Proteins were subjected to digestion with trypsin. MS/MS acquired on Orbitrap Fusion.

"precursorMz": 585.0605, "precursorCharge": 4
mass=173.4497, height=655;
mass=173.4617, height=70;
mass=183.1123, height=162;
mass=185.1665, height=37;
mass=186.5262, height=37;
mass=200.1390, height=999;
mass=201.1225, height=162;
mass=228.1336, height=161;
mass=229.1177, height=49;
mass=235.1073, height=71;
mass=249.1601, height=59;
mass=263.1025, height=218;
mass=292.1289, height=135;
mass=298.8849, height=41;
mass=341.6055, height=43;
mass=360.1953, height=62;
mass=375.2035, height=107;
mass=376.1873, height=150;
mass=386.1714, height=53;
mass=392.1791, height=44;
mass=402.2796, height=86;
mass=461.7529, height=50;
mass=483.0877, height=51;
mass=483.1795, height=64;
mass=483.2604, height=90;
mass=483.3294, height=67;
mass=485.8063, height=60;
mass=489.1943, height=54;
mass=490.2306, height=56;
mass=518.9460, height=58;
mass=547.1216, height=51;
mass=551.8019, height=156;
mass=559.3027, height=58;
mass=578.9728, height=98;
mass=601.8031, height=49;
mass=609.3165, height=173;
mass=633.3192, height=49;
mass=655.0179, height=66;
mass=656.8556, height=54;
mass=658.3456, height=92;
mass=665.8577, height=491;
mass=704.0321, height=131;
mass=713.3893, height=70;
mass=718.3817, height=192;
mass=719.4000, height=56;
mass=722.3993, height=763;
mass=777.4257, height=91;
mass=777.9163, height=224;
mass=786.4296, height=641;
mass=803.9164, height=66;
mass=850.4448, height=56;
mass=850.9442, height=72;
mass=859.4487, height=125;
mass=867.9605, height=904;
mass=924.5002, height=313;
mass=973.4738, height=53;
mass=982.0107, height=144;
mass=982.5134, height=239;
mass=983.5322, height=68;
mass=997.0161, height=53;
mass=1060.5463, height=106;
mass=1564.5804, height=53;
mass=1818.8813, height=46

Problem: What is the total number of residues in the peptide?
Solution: Residue count: 19.

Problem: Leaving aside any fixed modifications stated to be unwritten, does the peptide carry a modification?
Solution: None.

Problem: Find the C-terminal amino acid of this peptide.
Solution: Lysine, i.e. K.

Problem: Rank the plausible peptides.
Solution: NLFDIYQIIDRLDSNDRVK
Confidence: 0.99

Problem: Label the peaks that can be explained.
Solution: a2 at 200.1390 | internal DI-CO at 201.1225 | b2 at 228.1336 | internal DI at 229.1177 | internal FD-CO at 235.1073 | internal FD at 263.1025 | internal YQ at 292.1289 | b3 at 375.2035 | internal LFD at 376.1873 | internal DIY at 392.1791 | y3 at 402.2796 | b4 at 490.2306 | y9++ at 551.8019 | y14+++ at 578.9728 | y10++ at 609.3165 | y16+++ at 655.0179 | y11-H2O++ at 656.8556 | y11++ at 665.8577 | y17+++ at 704.0321 | y12-H2O++ at 713.3893 | y6 at 718.3817 | y12++ at 722.3993 | y13-H2O++ at 777.4257 | y13-NH3++ at 777.9163 | y13++ at 786.4296 | y14-NH3++ at 859.4487 | y14++ at 867.9605 | y15++ at 924.5002 | y16++ at 982.0107 | y16++ isotope at 982.5134

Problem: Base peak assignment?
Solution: The ion a2 accounts for m/z 200.1390: the first 2 residues (NL), charge 1+, minus CO.